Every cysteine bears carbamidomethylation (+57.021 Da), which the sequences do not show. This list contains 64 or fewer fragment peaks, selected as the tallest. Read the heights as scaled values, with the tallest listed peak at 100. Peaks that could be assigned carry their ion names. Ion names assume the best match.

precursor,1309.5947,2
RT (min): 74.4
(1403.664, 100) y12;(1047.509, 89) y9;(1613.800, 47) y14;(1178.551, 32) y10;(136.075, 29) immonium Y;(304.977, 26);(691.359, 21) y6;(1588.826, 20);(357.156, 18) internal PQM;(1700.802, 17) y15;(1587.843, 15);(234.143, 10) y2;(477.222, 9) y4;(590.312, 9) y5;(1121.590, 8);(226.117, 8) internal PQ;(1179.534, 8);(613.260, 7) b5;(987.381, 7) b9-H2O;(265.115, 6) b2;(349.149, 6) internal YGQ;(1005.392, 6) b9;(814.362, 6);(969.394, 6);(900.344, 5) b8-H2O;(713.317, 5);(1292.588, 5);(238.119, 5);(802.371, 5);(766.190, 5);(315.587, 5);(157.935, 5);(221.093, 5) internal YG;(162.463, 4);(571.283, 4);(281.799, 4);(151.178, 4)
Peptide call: YTYGQSSMSPLPQMPMQTLQDSK
Reliability: 0.99
Modified residues: none
Calculated monoisotopic mass: 2617.1862 Da
Share of listed intensity explained: 75%
Cleavages seen: 11 of 22
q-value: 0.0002

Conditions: Sample organism: Mus musculus. Conditions of this sample: material: male germ cells; fraction: fraction 4. Digestion: trypsin. Spectra from Q Exactive HF, fragmentation method HCD.